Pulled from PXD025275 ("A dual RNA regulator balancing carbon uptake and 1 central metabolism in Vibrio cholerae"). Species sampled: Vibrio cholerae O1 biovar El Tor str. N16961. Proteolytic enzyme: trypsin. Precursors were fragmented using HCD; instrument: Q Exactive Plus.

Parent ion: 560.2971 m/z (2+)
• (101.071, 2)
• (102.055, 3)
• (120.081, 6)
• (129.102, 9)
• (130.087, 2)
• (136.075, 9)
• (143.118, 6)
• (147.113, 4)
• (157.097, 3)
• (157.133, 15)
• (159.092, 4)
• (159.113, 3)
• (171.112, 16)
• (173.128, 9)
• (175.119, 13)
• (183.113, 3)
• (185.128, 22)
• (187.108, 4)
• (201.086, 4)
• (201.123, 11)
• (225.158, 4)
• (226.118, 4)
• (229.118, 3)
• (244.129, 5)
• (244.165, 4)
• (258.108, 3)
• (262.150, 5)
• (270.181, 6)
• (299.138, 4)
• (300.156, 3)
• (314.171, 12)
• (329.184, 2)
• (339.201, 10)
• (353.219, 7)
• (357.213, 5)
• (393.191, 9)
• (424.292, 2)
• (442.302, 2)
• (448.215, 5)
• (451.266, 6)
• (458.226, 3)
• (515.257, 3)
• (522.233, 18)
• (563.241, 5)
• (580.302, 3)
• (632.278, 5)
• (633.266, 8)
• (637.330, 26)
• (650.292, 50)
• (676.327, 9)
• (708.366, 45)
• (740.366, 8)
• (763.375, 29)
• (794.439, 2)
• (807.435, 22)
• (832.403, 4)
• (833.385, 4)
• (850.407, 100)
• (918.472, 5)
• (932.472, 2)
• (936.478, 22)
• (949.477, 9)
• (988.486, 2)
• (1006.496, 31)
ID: LGVSIQEMSR (very strong)
Modified residues: none; Matched intensity: 59%; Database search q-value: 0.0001; Protein's organism: Vibrio cholerae
Marked peaks: immonium Q (101.071), immonium E (102.055), int. GV-CO (129.102), a2 (143.118), int. GV (157.097), int. VS-CO (159.113), b2 (171.112), int. SI-CO (173.128), y1 (175.119), int. SI-H2O (183.113), int. VS (187.108), int. SI (201.123), int. GVS-H2O (226.118), int. GVS (244.129), int. QE (258.108), y2 (262.150), b3 (270.181), int. SIQ (329.184), b4-H2O (339.201), b4 (357.213), y3 (393.191), int. SIQE (458.226), y4 (522.233), y5-H2O (632.278), y5-NH3 (633.266), y5 (650.292), y6 (763.375), y7-H2O (832.403), y7-NH3 (833.385), y7 (850.407), y8 (949.477), y9-H2O (988.486), y9 (1006.496)